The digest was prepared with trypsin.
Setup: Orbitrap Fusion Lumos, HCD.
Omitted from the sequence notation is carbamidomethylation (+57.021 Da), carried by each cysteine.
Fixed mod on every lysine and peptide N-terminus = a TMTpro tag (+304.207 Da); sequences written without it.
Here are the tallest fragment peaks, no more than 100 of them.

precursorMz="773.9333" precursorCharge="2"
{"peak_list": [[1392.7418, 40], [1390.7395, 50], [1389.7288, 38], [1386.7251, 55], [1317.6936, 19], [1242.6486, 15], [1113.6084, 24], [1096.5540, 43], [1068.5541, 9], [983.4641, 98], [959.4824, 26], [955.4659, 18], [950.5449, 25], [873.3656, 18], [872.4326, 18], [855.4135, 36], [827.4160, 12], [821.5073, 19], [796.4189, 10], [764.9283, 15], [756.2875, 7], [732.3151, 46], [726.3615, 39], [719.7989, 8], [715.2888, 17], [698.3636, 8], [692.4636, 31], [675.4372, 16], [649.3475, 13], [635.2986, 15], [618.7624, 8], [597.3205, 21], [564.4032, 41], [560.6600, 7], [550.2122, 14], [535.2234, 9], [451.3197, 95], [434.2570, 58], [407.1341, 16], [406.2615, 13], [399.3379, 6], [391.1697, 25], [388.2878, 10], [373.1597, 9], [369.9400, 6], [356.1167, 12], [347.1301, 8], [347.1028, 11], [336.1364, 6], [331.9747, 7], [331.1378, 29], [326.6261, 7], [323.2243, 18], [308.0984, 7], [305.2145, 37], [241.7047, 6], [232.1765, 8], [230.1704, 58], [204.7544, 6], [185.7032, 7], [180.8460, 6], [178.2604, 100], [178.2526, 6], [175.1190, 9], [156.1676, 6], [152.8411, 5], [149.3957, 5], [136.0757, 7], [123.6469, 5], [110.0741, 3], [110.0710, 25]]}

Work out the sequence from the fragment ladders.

The precursor m/z of 773.9333 at charge 2+ translates to a neutral mass of 1545.852 Da.

y series read C-terminus first; origin at water plus a proton (19.018):
y1 451.3197: +432.3019 = K(+304.21)
y2 564.4032: +113.0835 = L/I
y3 692.4636: +128.0604 = Q
y4 821.5073: +129.0437 = E
y5 950.5449: +129.0376 = E
y6 1113.6084: +163.0635 = Y
Remaining mass between the last y ion and MH+: 433.25 = E with the terminal +304.21

b series | from N-terminus | start H+ (1.007):
b1 434.2570: +433.2497 = E with the terminal +304.21
b2 597.3205: +163.0635 = Y
b3 726.3615: +129.0410 = E
b4 855.4135: +129.0520 = E
b5 983.4641: +128.0506 = Q
b6 1096.5540: +113.0899 = L/I
From the last b ion to the whole peptide (MH+, less water): 432.29 = K(+304.21)

For the matched peptide, EYEEQIK, the calculated mass is 1545.854 Da. Caveat: nothing in these steps tells L from I.

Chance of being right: 95%
Peaks accounted for:
136.0757  imm. Y
305.2145  cleaved tag
406.2615  a1
434.2570  b1
451.3197  y1
550.2122  int(YEEQ)
564.4032  y2
597.3205  b2
675.4372  y3-NH3
692.4636  y3
698.3636  a3
726.3615  b3
764.9283  parent-H2O++
821.5073  y4
827.4160  a4
855.4135  b4
950.5449  y5
955.4659  a5
983.4641  b5
1068.5541  a6
1096.5540  b6
1113.6084  y6